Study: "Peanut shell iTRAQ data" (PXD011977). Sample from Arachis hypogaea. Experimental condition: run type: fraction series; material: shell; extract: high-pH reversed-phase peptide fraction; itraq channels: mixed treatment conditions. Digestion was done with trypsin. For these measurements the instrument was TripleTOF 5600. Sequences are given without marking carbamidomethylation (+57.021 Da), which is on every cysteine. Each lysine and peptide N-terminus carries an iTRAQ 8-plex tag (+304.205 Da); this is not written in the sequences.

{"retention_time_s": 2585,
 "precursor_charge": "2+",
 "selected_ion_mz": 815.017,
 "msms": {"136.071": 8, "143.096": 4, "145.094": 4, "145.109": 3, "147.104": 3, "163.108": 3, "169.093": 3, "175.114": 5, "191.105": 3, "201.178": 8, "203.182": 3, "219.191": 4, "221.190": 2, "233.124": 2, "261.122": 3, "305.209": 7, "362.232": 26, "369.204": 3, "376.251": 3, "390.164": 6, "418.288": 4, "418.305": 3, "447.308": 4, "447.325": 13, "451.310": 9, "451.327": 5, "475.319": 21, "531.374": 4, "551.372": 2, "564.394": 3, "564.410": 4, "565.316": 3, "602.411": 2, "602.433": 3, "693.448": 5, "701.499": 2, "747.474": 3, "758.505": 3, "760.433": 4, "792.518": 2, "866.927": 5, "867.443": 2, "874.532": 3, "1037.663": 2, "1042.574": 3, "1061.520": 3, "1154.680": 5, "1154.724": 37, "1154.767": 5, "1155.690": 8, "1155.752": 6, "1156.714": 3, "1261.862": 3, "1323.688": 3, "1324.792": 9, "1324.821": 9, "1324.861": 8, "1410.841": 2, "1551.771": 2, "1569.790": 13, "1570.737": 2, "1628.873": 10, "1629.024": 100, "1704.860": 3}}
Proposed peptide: GIPAILGVISTQR (strong)
Modifications: only the fixed ones
Molecular formula: C66[13C]7H129N20[15N]O20
Calculated monoisotopic mass: 1627.9928 Da
Explained intensity: 15%
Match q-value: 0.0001
Measured neutral mass: 1628.019 Da
Order not shown by the fragments: P3-L6, G7-R13
Peak assignments:
ion	m/z
b1	362.23
a2	447.33
b2	475.32
y7	760.43
y11	1154.68